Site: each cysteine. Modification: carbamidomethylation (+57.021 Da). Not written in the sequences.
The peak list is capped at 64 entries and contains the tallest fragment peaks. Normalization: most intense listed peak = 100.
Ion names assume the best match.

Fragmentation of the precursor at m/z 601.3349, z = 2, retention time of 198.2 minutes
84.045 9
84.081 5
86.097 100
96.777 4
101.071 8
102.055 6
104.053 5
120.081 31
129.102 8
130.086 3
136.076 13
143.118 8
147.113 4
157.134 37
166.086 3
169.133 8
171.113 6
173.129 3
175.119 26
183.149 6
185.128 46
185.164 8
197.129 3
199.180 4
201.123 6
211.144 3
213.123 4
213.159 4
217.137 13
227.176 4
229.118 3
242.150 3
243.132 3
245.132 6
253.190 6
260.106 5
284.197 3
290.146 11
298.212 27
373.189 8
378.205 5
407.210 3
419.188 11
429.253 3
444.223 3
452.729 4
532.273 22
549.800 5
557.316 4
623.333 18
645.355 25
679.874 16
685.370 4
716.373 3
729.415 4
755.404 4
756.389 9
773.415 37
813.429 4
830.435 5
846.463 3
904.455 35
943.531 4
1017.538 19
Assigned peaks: y1 = 175.119; y2 = 290.146; y3 = 419.188; y4 = 532.273; y5 = 645.355; y6 = 773.415; y7 = 904.455; y7(2+) = 452.729; y8 = 1017.538; b2 = 185.128; b3 = 298.212; b4 = 429.253; b5 = 557.316; y6-H2O = 755.404; y6-NH3 = 756.389; y6-H2O(2+) = 378.205; y7-NH3(2+) = 444.223; a2 = 157.134; internal-LL-CO = 199.180; internal-LM-CO = 217.137; internal-LL = 227.176; internal-QI = 242.150; internal-LE = 243.132; internal-LM = 245.132; internal-MQ = 260.106; internal-LMQ = 373.189; imm E-H2O = 84.045; imm L/I = 86.097; imm Q = 101.071; imm E = 102.055; imm M = 104.053
Possible sequences:
1. ALLMQILEDR | firm, 99%
Modifications: none | Molecular formula: C52H92N14O16S | Calculated mass: 1200.6536 Da | Bonds covered: 8 of 9

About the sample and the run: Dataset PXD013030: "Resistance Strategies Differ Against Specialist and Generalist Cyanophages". The sample: organism: Synechococcus; treatment: cyanophage infection. The protein sample was treated with trypsin for digestion. Mass spectrometer: Q Exactive. Fragmentation method: HCD.